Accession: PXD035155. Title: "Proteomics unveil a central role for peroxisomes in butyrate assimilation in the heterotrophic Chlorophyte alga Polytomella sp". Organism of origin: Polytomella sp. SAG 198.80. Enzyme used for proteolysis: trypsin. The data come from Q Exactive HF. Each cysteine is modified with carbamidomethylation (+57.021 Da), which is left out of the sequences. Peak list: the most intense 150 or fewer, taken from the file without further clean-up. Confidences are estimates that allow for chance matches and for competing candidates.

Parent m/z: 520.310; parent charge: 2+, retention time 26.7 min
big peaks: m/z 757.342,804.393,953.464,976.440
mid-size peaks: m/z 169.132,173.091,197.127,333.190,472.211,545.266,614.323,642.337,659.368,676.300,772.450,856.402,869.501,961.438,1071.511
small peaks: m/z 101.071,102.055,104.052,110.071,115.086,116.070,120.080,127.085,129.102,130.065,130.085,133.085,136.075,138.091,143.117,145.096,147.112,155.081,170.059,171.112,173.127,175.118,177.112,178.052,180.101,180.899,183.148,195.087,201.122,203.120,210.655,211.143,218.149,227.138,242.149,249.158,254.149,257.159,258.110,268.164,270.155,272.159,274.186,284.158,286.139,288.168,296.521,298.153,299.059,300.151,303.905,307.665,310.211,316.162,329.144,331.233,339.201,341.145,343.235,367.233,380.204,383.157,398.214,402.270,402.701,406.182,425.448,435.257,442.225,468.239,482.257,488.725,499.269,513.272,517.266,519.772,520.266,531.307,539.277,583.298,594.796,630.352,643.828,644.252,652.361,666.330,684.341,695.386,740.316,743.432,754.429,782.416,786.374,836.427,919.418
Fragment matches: 147.112 (y1) | 218.149 (y2) | 331.233 (y3) | 402.270 (y4) | 531.307 (y5) | 659.368 (y6) | 772.450 (y7) | 869.501 (y8) | 435.257 (y8(2+)) | 171.112 (b2) | 268.164 (b3) | 129.102 (y1-H2O) | 130.085 (y1-NH3) | 201.122 (y2-NH3) | 642.337 (y6-NH3) | 754.429 (y7-H2O) | 143.117 (a2) | 101.071 (Q immonium) | 102.055 (E immonium)
Match: GIPLQEALAK, probability 0.90
Mods: none | Chemical formula: C47H82N12O14 | Monoisotopic mass: 1038.6073 Da | Explained intensity: 13% | Cleavages seen: 8 of 9 | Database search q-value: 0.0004 | From protein: Exonuclease domain-containing protein (PPAR00522_LOCUS16732, A0A7S0YR66) | Position in protein: 70-79 | Observed mass: 1038.605 Da
Likely also present: TAVPVLGDAREDWK, 3+, precursor 519.61. Ions: 173.091 (b2) | 272.159 (b3) | 333.190 (y2) | 804.393 (y6) | 919.418 (y7) | 976.440 (y8)